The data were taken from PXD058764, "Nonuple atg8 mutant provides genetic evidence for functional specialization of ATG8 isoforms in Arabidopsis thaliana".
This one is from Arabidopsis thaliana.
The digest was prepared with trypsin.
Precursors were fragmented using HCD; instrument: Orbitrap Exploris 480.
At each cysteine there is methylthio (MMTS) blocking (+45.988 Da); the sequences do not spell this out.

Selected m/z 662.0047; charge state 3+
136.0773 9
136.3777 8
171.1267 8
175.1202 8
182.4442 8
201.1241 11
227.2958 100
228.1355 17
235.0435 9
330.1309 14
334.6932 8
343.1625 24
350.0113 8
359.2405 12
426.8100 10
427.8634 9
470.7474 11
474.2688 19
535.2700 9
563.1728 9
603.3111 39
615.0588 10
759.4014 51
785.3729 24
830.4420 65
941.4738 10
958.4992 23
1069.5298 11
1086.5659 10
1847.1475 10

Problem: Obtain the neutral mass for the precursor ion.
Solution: 1982.992 Da, obtained as 3 × (m/z − 1.00728).

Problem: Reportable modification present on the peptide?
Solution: Yes, as follows: formylation on K12.

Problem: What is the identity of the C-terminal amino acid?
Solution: Arginine, symbol R.

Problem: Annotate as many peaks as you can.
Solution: {"y1": 175.1202, "y3": 359.2405, "y4": 474.2688, "y5": 603.3111, "y6": 759.4014, "y7": 830.4420, "y8": 958.4992, "y9": 1086.5659, "b2": 228.1355, "b3": 343.1625, "b7": 785.3729, "y8-NH3": 941.4738, "y8-H2O++": 470.7474, "y9-NH3": 1069.5298, "y9-NH3++": 535.2700, "int. EEA": 330.1309}

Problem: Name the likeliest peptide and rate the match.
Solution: LNDLEEALQQAK(+27.99)EDLAR
Est. probability: 90%

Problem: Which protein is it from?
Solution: Keratin, type II cytoskeletal 2 epidermal (KRT2, P35908, Homo sapiens), residues 442 to 458.